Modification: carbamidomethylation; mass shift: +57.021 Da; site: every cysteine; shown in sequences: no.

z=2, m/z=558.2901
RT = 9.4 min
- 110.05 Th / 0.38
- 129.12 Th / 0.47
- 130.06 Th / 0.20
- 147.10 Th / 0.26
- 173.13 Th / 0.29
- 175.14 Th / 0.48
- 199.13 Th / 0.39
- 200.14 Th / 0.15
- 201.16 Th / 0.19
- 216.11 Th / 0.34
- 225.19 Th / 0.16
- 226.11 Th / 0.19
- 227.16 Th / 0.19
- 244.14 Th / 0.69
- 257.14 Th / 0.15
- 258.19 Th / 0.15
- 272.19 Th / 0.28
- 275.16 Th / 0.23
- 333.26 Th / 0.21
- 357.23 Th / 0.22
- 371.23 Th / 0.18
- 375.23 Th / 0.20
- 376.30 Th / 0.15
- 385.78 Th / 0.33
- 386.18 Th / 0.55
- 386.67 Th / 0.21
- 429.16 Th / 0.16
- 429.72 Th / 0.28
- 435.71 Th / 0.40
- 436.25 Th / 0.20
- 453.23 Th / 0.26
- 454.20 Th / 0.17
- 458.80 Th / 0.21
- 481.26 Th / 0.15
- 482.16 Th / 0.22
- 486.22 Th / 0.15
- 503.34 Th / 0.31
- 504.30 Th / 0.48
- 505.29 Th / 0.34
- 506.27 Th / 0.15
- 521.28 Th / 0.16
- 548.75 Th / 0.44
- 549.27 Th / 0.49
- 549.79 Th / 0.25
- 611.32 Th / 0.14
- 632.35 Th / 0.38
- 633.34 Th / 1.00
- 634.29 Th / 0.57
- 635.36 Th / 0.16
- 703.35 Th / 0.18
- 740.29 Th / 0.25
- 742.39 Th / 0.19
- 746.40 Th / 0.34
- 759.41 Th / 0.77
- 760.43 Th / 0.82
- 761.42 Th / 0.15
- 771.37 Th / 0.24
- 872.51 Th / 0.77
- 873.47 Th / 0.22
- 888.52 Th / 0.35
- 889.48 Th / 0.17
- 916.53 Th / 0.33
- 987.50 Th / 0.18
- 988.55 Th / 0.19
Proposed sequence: NEIGNEIAQK
Probability correct: 0.99
Modified residues: none
Chemical formula: C46H78N14O18
Theoretical neutral mass: 1114.5619 Da
Share of listed intensity explained: 27%
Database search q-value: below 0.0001
Source protein: Serine--tRNA ligase (serS, A9A4V3)
Location: 52-61
Taxon: Nitrosopumilus maritimus
Residues the ladder does not order: N1-E2, G4-A8
Ion assignments: {"y1": 147.10, "y2": 275.16, "y7": 759.41, "y8": 872.51, "b2": 244.14, "b3": 357.23, "y1-H2O": 129.12, "y2-H2O": 257.14, "b2-H2O": 226.11, "b2-NH3": 227.16, "a2": 216.11, "y7-NH3 or a7": 742.39, "parent-H2O++": 549.27, "y8 13C": 873.47}

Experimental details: Sample species: Nitrosopumilus maritimus SCM1. Conditions of this sample: strain: SCM1; material: whole cells; medium: trace metal clean medium with 1 mM ammonia. The protein sample was treated with trypsin for digestion. Source instrument: Orbitrap Fusion. Expect fragment mass errors of up to 0.5 m/z.